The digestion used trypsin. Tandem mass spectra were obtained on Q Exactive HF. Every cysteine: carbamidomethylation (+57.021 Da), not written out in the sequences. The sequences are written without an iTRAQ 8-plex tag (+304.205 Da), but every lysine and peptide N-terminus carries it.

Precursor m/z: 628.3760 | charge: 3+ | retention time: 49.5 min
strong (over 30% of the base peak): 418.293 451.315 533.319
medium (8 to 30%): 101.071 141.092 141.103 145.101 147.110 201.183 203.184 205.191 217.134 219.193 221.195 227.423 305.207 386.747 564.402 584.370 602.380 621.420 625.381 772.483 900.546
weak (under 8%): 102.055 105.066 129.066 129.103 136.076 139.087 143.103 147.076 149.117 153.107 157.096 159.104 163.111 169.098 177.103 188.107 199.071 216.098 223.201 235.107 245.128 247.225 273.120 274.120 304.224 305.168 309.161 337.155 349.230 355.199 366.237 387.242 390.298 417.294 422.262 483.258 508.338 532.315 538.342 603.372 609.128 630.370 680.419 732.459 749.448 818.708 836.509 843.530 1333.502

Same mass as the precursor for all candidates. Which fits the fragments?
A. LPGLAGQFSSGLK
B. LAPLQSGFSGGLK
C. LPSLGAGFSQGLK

C, that is, LPSLGAGFSQGLK.

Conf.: firm, 99%
Peak labels: [(418.293, "b1"), (451.315, "y1"), (621.420, "y3"), (900.546, "b7"), (602.380, "b3"), (772.483, "b5"), (564.402, "y2"), (101.071, "Q immonium"), (584.370, "b3-H2O"), (390.298, "a1"), (732.459, "y4-NH3"), (836.509, "y5"), (483.258, "internal-PSLGAG"), (843.530, "b6"), (273.120, "internal-SQG")]